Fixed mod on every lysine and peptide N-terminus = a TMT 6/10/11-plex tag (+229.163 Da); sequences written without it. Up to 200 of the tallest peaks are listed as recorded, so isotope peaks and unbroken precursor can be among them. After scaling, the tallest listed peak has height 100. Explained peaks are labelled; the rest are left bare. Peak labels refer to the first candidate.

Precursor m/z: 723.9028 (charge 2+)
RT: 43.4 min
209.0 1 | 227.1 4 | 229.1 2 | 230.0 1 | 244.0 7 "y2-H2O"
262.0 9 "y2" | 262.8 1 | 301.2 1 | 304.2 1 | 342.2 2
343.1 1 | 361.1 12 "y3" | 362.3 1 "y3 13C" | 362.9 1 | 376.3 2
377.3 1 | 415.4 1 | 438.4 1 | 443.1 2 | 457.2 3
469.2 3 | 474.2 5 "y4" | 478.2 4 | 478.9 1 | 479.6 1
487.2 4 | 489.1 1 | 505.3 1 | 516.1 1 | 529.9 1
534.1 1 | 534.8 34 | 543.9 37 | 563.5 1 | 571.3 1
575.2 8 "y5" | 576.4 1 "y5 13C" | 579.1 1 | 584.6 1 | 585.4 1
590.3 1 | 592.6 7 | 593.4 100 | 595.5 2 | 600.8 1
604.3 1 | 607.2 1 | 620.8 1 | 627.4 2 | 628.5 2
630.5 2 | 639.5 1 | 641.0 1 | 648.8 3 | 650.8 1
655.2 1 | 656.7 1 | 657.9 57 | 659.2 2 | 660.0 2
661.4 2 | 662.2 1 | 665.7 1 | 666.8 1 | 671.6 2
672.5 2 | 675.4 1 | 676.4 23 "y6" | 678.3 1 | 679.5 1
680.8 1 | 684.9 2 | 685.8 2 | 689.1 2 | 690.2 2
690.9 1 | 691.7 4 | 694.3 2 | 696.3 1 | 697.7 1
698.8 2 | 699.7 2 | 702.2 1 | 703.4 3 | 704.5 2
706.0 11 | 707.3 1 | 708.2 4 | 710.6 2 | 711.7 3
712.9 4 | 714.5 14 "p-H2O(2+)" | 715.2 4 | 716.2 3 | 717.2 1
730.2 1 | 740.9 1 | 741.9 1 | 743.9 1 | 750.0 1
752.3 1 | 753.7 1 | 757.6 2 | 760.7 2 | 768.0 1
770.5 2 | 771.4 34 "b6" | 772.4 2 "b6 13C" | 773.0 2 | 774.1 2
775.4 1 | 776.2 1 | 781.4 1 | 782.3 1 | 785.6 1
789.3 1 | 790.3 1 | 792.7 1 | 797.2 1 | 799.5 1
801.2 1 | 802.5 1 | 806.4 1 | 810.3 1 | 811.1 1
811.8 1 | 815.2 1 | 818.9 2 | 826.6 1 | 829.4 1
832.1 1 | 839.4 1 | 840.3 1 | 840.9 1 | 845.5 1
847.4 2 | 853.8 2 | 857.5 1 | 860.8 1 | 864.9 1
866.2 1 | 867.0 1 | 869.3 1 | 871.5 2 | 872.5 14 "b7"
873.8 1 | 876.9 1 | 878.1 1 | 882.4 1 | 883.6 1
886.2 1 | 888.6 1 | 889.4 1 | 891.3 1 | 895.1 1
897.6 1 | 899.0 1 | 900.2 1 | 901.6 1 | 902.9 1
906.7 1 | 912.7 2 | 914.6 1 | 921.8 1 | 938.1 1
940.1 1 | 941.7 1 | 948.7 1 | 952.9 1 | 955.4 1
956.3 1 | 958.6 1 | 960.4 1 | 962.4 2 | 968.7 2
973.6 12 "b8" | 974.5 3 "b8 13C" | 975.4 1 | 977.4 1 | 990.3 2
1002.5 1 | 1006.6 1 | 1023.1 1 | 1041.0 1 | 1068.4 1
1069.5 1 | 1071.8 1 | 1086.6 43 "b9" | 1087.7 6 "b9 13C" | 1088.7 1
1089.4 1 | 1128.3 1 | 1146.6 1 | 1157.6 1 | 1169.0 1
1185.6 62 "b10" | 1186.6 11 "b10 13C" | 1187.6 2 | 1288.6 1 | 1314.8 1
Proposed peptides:
1) AGVNTVTTLVEN - very high
Modifications: only the fixed ones; Molecular formula: C59[13C]4H108N15[15N]O22; Matched intensity: 36%; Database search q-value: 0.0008; Peptide ends: one end was not made by the enzyme

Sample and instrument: The origin of the sample is Homo sapiens. Sample conditions: material: nuclear lysate; extract: streptavidin enrichment of biotin-tagged chromatin proteins. The protease here was trypsin. Mass spectrometer: LTQ Orbitrap. Fragmentation method: CID. Low-resolution MS/MS; allow 0.5 m/z on fragment masses.